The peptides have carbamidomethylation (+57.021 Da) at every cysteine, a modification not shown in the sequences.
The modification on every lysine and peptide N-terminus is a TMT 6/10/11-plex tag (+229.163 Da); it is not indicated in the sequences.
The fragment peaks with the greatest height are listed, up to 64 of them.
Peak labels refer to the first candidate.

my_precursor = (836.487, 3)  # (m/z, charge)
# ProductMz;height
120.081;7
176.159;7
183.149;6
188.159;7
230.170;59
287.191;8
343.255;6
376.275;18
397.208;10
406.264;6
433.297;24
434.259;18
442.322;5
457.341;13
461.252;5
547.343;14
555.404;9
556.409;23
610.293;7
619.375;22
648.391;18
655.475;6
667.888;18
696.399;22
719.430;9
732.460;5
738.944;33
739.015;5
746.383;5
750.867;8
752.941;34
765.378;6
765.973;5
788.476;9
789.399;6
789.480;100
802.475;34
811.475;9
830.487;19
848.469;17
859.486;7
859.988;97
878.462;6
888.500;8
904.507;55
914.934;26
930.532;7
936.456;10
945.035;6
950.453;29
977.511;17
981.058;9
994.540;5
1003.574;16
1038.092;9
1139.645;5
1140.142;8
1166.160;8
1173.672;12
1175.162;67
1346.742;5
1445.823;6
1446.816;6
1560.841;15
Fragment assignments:
789.480 y_5
859.988 b_12^2
230.170 tag ion
904.507 y_6
752.941 b_10^2
802.475 b_11^2
433.297 y_2
619.375 y_3
696.399 b_9^2
830.487 y_11^2
434.259 b_2
667.888 b_8^2
648.391 b_4
376.275 y_1
977.511 b_7
848.469 b_6
1003.574 y_7
547.343 b_3
1173.672 y_9
981.058 y_14^2
719.430 b_5
287.191 b_1
888.500 b_13^2
930.532 y_13^2
120.081 Imm-F
406.264 a_2
945.035 b_14^2
765.973 y_10^2
732.460 y_4
Top candidate: GFLTAEEKGLVN[+0.9840]GLWGK, 0.99
Mods: deamidation on N12
Formula: C108[13C]12H190N23[15N]3O31
Calculated monoisotopic mass: 2506.4404 Da
Matched intensity: 63%
Cleavages seen: 16 of 16
Protein: Hemoglobin subunit beta-A/B (HBB, P07412)
Residues: 1-17
Precursor neutral mass: 2506.439 Da

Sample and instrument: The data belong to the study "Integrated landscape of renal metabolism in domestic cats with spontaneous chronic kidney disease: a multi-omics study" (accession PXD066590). The sample analysed here came from Felis catus. Sample conditions: material: kidney medulla. The digestion used trypsin. MS/MS acquired on Orbitrap Fusion Lumos.